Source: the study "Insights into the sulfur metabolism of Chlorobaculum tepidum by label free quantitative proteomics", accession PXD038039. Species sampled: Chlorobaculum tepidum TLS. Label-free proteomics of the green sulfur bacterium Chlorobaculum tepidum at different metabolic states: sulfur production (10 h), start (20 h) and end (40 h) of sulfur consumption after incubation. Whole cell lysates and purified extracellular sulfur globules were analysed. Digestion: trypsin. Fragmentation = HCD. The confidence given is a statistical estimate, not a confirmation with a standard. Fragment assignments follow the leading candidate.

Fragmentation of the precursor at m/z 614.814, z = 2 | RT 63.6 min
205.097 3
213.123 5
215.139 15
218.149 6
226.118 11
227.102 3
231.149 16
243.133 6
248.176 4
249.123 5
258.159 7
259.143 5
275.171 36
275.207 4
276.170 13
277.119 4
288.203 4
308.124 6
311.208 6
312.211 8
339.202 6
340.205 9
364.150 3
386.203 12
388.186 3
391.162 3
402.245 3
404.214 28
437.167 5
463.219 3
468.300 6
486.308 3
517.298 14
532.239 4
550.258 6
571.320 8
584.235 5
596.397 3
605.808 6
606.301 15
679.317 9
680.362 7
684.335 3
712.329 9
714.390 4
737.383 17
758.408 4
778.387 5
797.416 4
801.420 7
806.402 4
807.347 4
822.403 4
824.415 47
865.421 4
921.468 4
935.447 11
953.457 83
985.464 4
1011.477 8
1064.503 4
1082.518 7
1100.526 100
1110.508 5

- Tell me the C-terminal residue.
  K, that is, lysine.

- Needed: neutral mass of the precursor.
  Multiplying (m/z − 1.00728) by 2 gives a neutral mass of 1227.613 Da.

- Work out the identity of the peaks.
  218.149 is y2 +AK; 275.171 is y3 +G; 404.214 is y4 +E; 517.298 is y5 +I; 680.362 is y6 +Y; 737.383 is y7 +G; 824.415 is y8 +S; 953.457 is y9 +E; 1100.526 is y10 +F; 276.170 is b2 +KF; 712.329 is b6; 1011.477 is b9 +IEG; 1082.518 is b10 +A; 386.203 is y4-H2O; 806.402 is y8-H2O; 935.447 is y9-H2O; 258.159 is b2-H2O; 259.143 is b2-NH3; 388.186 is b3-NH3; 532.239 is b5-NH3; 1064.503 is b10-H2O; 248.176 is a2; 684.335 is a6; 605.808 is p-H2O 2+; 606.301 is p-NH3 2+; 215.139 is IE-CO internal; 243.133 is IE internal; 249.123 is FE-CO internal; 277.119 is FE internal; 308.124 is SGY internal; 364.150 is FES internal; 437.167 is ESGY internal; 463.219 is GYIE internal

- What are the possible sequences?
  1. KFESGYIEGAK | 0.99

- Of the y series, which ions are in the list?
  y2, y3, y4, y5, y6, y7, y8, y9 and y10.

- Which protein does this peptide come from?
  Basic membrane protein A (bmpA, Q8KDL1), residues 184 to 194.

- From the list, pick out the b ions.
  b2, b6, b9 and b10.